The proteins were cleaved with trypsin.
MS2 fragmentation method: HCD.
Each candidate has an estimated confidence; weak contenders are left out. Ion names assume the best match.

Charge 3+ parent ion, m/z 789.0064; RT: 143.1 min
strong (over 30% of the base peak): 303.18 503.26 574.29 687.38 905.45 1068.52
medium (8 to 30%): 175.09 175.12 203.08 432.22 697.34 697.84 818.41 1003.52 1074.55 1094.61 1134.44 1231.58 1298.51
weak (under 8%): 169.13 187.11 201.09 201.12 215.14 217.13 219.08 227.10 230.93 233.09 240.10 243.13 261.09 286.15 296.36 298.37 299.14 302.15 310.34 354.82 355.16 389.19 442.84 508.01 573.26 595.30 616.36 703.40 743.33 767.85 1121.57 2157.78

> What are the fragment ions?
175.09 a2 | 175.12 y1 | 187.11 internal-VS | 201.09 internal-AE | 203.08 b2 | 219.08 internal-SM | 227.10 internal-PE | 286.15 y2-NH3 | 302.15 b3 | 303.18 y2 | 355.16 internal-PEQ | 389.19 b4 | 432.22 y3 | 503.26 y4 | 574.29 y5 | 687.38 y6 | 743.33 b7 | 818.41 y7 | 905.45 y8 | 1068.52 y9 | 1134.44 b10 | 1231.58 y10

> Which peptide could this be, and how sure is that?
AMVSPEQC[Carbamidomethyl]C[Carbamidomethyl]AYYSMIAAEQR, 99%

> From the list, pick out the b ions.
b2, b3, b4, b7 and b10.

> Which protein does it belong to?
Transcription initiation factor TFIID subunit 1 (TAF1, P21675), residues 899 to 918.